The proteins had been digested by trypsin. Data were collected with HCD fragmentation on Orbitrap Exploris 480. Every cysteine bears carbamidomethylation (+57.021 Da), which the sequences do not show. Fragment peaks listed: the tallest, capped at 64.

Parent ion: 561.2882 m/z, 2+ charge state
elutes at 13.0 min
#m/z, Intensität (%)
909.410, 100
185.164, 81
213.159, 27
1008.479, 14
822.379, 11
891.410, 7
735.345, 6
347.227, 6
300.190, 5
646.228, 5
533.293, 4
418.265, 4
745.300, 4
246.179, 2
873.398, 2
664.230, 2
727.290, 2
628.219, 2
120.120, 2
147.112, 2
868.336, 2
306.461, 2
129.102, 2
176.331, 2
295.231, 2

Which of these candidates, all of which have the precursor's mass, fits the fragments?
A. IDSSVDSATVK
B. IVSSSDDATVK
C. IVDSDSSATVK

The answer is B. Looking at matched b and y ions, we get 5 for A, 11 for B and 7 for C.

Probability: 0.99
Fragment assignments: y9+ at 909.410; a2+ at 185.164; b2+ at 213.159; y10+ at 1008.479; y8+ at 822.379; y7+ at 735.345; y3+ at 347.227; b3+ at 300.190; y5+ at 533.293; y4+ at 418.265; y2+ at 246.179; y1+ at 147.112; y1-H2O+ at 129.102